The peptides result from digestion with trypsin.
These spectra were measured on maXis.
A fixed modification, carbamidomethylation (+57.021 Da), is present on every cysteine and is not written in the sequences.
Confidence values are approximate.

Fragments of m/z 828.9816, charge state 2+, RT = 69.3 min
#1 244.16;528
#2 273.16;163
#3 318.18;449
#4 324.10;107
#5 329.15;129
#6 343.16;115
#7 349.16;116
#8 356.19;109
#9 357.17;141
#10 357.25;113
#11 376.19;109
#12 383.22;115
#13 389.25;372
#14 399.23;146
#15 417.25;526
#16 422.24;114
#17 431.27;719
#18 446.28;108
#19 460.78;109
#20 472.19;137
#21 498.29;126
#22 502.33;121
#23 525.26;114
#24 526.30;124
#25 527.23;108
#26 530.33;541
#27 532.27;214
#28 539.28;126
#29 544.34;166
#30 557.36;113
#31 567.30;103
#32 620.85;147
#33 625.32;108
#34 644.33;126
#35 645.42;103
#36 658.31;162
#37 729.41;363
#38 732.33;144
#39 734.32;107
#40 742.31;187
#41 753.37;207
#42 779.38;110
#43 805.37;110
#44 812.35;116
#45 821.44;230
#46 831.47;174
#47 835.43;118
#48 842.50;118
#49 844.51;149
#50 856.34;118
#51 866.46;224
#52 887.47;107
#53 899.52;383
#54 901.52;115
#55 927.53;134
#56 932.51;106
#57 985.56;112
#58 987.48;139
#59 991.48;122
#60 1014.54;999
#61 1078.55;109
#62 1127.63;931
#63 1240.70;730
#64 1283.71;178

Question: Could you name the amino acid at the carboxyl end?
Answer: Residue: lysine (K).

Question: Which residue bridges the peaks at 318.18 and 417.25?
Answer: Subtraction gives 99.07, which matches the residue mass of valine (V) (99.07).

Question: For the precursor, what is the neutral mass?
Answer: Result 1655.949 Da; calc: (m/z − 1.00728) × 2.

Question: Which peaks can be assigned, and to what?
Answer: 244.16 is y2 +PK; 357.25 is y3 +I; 557.36 is y5 +VT; 729.41 is y7 +GD; 842.50 is y8 +L; 899.52 is y9 +G; 1014.54 is y10 +D; 1127.63 is y11 +I; 1240.70 is y12 +L; 620.85 is y12^2+; 318.18 is b3 +VAF; 417.25 is b4 +V; 530.33 is b5 +L; 985.56 is b10; 389.25 is a4; 343.16 is int(DGLG)

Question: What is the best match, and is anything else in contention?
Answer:
  VAFVLIDGLGDVTIPK | 99%

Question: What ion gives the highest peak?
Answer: m/z 1014.54: y10, the last 10 residues (DGLGDVTIPK), charge 1+.